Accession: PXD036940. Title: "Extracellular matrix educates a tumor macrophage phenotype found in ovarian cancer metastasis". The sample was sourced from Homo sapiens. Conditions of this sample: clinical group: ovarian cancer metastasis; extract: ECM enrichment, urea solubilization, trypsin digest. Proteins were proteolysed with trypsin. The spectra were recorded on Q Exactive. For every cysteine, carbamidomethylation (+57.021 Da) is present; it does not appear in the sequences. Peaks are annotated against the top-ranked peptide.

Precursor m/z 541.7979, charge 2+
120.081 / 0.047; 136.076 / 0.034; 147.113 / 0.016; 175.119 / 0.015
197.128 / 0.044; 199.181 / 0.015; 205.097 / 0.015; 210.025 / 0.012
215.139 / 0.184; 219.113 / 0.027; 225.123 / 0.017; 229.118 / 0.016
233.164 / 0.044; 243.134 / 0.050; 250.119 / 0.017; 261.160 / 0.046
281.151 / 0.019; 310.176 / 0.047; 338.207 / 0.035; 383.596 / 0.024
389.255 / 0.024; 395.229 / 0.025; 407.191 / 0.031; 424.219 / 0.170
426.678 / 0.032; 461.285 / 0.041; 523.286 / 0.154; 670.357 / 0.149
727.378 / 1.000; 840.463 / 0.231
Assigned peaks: 147.11 is y1 +K | 310.18 is y2 +Y | 424.22 is y3 +N | 523.29 is y4 +V | 670.36 is y5 +F | 727.38 is y6 +G | 840.46 is y7 +L | 243.13 is b2 +EL | 407.19 is y3-17 | 225.12 is b2-18 | 338.21 is b3-18 | 395.23 is b4-18 | 215.14 is a2 | 205.10 is GF internal | 120.08 is imm. F | 136.08 is imm. Y
Proposed sequence: ELLGFVNYK
Certainty: secure
Modified residues: none | Elemental formula: C52H79N11O14 | Calculated monoisotopic mass: 1081.5808 Da | Precursor mass error: +0.4 ppm | Matched intensity: 85% | Backbone bonds with an ion: 7 of 8 | Taxon: Homo sapiens | Stretches of unproven order: E1-L2